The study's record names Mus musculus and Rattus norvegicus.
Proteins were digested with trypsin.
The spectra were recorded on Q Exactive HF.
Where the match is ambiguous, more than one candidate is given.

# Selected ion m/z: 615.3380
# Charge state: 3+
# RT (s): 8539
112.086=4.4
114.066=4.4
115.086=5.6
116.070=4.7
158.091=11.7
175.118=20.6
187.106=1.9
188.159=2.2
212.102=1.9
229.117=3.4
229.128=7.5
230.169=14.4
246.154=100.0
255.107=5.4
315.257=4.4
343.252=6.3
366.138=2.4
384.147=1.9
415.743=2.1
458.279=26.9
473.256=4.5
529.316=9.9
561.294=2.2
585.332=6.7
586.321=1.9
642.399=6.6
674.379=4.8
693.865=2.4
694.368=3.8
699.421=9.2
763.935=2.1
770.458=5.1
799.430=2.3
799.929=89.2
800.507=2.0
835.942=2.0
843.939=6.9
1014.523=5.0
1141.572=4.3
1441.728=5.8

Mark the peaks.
{"y1+ +R": 175.118, "y2+ +A": 246.154, "y5+ +TVD": 561.294, "y6+ +L": 674.379, "y7++ +R": 415.743, "y8++ +D": 473.256, "y13++": 693.865, "b1+ +[TMT6plex]-L": 343.252, "b2+ +D": 458.279, "b3+ +A": 529.316, "b4+ +L": 642.399, "b5+ +G": 699.421, "b6+ +A": 770.458, "b8+ +ED": 1014.523, "b13++": 799.929, "y1-NH3+": 158.091, "y2-NH3+": 229.128, "a1+": 315.257, "R-NH3 immonium": 112.086, "tag ion": 230.169, "y13++ isotope": 694.368}

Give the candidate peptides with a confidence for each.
{"[TMT6plex]-LDALGAEDRLTVDAR": 0.99}

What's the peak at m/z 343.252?
Identity of m/z 343.252: b1+ - the first residue (L), charge 1+.

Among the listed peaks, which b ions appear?
b1, b2, b3, b4, b5, b6, b8 and b13.

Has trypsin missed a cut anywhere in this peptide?
1 (after R9).